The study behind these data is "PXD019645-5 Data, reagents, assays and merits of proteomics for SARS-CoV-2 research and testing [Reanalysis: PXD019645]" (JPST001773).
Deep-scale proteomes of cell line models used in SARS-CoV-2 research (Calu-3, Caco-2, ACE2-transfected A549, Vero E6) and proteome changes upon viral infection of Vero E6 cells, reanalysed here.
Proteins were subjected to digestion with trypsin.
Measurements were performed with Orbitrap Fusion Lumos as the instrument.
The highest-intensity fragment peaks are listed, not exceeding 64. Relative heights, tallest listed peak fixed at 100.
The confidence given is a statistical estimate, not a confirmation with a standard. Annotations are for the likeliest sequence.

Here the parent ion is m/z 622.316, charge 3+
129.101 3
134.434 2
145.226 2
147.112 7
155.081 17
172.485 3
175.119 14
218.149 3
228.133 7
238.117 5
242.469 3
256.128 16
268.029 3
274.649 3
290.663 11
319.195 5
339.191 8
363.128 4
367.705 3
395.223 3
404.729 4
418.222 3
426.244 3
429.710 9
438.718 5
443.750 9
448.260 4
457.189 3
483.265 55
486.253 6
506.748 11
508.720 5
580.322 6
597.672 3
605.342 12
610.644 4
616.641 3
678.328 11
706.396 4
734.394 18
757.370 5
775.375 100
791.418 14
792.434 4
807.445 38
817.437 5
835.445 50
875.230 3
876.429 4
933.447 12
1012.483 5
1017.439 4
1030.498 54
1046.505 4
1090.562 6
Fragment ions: 147.112 y1 | 218.149 y2 | 319.195 y3 | 678.328 y7 | 775.375 y8 | 876.429 y9 | 438.718 y9++ | 933.447 y10 | 1030.498 y11 | 426.244 b4 | 483.265 b5 | 580.322 b6 | 290.663 b6++ | 339.191 b7++ | 734.394 b8 | 367.705 b8++ | 835.445 b9 | 418.222 b9++ | 1090.562 b12 | 129.101 y1-H2O | 757.370 y8-H2O | 429.710 y9-H2O++ | 1012.483 y11-H2O | 506.748 y11-H2O++ | 817.437 b9-H2O | 486.253 b11-H2O++ | 706.396 a8 | 807.445 a9 | 616.641 precursor-NH3+++ | 155.081 int. GP | 238.117 int. PTG-H2O | 256.128 int. PTG | 457.189 int. PGC(cam)AA
Call: RAPTGPPGTPGTPGC(cam)AATAK, probability 99%
Molecular formula: C78H129N25O26S | Theoretical neutral mass: 1863.9261 Da | Explained intensity: 81% | Bond coverage: 13 of 19